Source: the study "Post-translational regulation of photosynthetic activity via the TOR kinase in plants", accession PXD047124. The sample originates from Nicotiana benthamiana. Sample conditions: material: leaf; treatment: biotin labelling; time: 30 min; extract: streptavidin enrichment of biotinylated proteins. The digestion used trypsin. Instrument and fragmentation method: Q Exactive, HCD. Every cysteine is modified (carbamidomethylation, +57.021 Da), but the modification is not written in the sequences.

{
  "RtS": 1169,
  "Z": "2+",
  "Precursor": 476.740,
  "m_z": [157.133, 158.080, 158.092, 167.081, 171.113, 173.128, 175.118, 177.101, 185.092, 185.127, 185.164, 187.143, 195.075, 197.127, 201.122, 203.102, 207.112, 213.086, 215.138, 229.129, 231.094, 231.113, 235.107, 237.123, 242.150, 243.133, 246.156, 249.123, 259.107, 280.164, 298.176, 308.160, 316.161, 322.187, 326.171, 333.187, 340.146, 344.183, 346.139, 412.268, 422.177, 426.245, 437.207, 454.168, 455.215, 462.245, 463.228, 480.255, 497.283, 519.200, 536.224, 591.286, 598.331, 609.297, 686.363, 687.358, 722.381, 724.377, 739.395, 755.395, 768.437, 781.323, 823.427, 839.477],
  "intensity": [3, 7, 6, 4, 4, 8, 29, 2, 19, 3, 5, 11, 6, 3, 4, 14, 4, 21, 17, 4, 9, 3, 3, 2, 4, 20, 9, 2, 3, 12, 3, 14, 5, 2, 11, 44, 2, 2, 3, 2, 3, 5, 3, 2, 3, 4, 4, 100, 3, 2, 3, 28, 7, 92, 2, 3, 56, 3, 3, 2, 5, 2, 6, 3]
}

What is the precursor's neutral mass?
(m/z − 1.00728) × 2 = 951.465 Da.

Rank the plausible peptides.
ETLEFSAR [confident]

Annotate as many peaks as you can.
175.12: y1
246.16: y2
333.19: y3
480.26: y4
609.30: y5
722.38: y6
823.43: y7
231.09: b2
344.18: b3
158.09: y1-NH3
229.13: y2-NH3
316.16: y3-NH3
462.25: y4-H2O
463.23: y4-NH3
591.29: y5-H2O
213.09: b2-H2O
326.17: b3-H2O
455.22: b4-H2O
203.10: a2
187.14: int. TL-CO
197.13: int. TL-H2O
207.11: int. FS-CO
215.14: int. TL
235.11: int. FS
243.13: int. LE

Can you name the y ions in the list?
y1, y2, y3, y4, y5, y6 and y7.

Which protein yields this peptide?
Pleiotropic drug resistance protein 1 (PDR1, Q76CU2, Nicotiana tabacum), residues 254 to 261 (not unique: other genes encoding it, 23).